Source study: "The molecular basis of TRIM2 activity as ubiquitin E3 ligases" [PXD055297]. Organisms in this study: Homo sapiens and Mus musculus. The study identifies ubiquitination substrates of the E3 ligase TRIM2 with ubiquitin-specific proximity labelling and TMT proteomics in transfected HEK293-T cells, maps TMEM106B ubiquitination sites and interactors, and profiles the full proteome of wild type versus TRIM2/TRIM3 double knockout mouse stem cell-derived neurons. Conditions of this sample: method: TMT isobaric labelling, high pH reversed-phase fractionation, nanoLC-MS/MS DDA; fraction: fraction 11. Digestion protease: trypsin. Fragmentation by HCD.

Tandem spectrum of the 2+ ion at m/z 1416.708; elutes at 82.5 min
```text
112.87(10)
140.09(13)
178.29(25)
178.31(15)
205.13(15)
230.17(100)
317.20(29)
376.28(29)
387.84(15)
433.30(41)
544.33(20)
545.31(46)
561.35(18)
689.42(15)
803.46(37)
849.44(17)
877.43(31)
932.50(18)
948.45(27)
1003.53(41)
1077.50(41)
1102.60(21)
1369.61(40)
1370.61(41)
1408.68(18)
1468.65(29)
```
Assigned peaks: 376.28 y1; 433.30 y2; 561.35 y3; 689.42 y4; 803.46 y5; 932.50 y6; 1003.53 y7; 1102.60 y8; 317.20 b1; 545.31 b3; 877.43 b5; 948.45 b6; 1077.50 b7; 1369.61 b9; 1468.65 b10; 544.33 y3-NH3; 230.17 cleaved tag; 1370.61 b9 13C
Peptide: [TMT6plex]-SLDW[Dioxidation]NAEYEVYVVAENQQGK[TMT6plex] - 0.90
Elemental formula: C120[13C]8H192N28[15N]2O42 | Calculated mass: 2831.4019 Da | Cleavages seen: 15 of 19 | Measured neutral mass: 2831.401 Da